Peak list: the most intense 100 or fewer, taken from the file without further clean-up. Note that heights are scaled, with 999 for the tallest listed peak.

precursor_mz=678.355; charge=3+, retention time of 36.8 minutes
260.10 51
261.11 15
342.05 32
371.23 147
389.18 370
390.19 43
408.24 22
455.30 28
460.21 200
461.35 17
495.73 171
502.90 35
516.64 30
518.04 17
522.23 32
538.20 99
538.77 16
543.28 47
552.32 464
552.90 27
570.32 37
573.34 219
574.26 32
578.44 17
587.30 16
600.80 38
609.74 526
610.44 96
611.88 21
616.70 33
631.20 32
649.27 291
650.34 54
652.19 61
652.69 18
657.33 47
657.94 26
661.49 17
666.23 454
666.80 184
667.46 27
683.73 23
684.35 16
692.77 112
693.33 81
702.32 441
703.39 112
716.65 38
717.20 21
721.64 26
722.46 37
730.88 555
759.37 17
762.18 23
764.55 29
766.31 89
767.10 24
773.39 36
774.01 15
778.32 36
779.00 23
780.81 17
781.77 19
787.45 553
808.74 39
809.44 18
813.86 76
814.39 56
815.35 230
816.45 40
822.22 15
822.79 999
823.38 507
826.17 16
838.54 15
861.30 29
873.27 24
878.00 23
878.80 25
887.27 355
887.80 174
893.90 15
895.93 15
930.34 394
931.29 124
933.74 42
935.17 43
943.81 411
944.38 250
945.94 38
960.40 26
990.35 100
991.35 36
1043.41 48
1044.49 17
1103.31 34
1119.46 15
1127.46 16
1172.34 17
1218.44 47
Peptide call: AAGVHNVPDELDIEIAEIK - 0.99
PTMs: none
Elemental formula: C89H145N23O31
Backbone bonds with an ion: 12 of 18
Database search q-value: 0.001
From protein: Adenosylhomocysteinase (ahcY, Q9HN50)
Position in protein: 383-401
Protein's organism: Halobacterium salinarum
Measured neutral mass: 2032.043 Da
Cleavage: one end was not made by the enzyme
Peaks accounted for:
- y2, 260.10
- y3, 389.18
- y4, 460.21
- y5, 573.34
- y6, 702.32
- y7, 815.35
- y8, 930.34
- y12++, 692.77
- y17++, 945.94
- b7, 649.27
- b9, 861.30
- b10, 990.35
- b10++, 495.73
- b11++, 552.32
- b12, 1218.44
- b12++, 609.74
- b13++, 666.23
- b14++, 730.88
- b15++, 787.45
- b16++, 822.79
- b17++, 887.27
- b18++, 943.81
- y3-H2O, 371.23
- y3 isotope, 390.19
- y4 isotope, 461.35
- y5 isotope, 574.26
- b7 isotope, 650.34
- y6 isotope, 703.39
- y7 isotope, 816.45
- y8 isotope, 931.29
- b10 isotope, 991.35

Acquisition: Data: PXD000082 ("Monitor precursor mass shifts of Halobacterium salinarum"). Species in the dataset: Halobacterium salinarum and Homo sapiens. Sample conditions: strain: NRC-1; material: gas vesicle-depleted cell lysate; medium: complex Halobacterium medium with trace metals (CM+). The peptides result from digestion with trypsin. Acquisition details: instrument LTQ Orbitrap, fragmentation CID. Expect fragment mass errors of up to 0.5 m/z.